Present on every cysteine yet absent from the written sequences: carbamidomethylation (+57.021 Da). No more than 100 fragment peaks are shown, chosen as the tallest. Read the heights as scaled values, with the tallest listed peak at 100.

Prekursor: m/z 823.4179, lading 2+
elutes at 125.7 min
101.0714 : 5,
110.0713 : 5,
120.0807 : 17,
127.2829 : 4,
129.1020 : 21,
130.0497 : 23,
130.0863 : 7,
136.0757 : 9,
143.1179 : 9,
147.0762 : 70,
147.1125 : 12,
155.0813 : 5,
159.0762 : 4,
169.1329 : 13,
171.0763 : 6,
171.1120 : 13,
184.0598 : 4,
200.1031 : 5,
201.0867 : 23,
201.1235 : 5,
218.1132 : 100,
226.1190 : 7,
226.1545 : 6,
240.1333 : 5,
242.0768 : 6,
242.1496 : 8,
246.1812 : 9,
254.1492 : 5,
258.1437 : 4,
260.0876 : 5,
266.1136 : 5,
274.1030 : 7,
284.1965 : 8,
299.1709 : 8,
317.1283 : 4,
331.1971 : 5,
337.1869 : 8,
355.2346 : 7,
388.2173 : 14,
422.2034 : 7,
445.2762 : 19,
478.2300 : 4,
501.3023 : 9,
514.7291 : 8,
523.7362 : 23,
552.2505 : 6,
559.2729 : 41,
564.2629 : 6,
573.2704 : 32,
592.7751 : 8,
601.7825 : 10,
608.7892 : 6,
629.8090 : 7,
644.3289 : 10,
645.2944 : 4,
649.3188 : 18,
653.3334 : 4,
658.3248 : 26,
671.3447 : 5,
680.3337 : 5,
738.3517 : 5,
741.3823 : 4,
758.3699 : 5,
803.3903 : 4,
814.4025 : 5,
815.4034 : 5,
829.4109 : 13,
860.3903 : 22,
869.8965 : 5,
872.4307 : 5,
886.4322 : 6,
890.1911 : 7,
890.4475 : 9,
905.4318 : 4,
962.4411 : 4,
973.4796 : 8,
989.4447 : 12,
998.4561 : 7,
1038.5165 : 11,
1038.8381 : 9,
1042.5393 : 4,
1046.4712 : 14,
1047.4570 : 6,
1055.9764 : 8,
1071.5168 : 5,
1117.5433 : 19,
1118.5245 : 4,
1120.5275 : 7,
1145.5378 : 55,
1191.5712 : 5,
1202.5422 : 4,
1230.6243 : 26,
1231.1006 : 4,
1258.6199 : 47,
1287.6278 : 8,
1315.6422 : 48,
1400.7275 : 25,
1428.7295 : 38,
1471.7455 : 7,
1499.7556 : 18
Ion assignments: 147.0762 -> y1, 218.1132 -> y2, 331.1971 -> y3, 388.2173 -> y4, 501.3023 -> y5, 159.0762 -> b2, 274.1030 -> b3, 645.2944 -> b7, 758.3699 -> b8, 829.4109 -> b9, 989.4447 -> b10, 1046.4712 -> b11, 523.7362 -> b11^2, 1145.5378 -> b12, 573.2704 -> b12^2, 1258.6199 -> b13, 629.8090 -> b13^2, 1315.6422 -> b14, 658.3248 -> b14^2, 1428.7295 -> b15, 1499.7556 -> b16, 130.0497 -> y1-17, 200.1031 -> y2-18, 201.0867 -> y2-17, 514.7291 -> b11-18^2, 564.2629 -> b12-18^2, 649.3188 -> b14-18^2, 741.3823 -> b16-18^2, 1117.5433 -> a12, 1230.6243 -> a13, 1400.7275 -> a15, 143.1179 -> internal IG-28, 171.1120 -> internal IG, 242.1496 -> internal GIA, 284.1965 -> internal IGI, 317.1283 -> internal CGV, 355.2346 -> internal IGIA, 101.0714 -> Imm-Q
Possible sequences:
#1 TGN(deam)AGSRLACGVIGIAQ: 0.99
Modifications: deamidation on N3
Formula: C67H116N22O24S
Theoretical neutral mass: 1644.8254 Da
Error: -2.5 ppm
Explained intensity: 61%
Bonds covered: 12 of 16
Taxon: Homo sapiens
Residues whose order the peaks leave open: T1-G2, A4-R7

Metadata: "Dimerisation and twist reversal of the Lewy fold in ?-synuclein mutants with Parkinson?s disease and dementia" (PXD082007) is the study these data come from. Sample source (organism): Homo sapiens. Proteolytic enzyme: trypsin. Fragmentation used: HCD.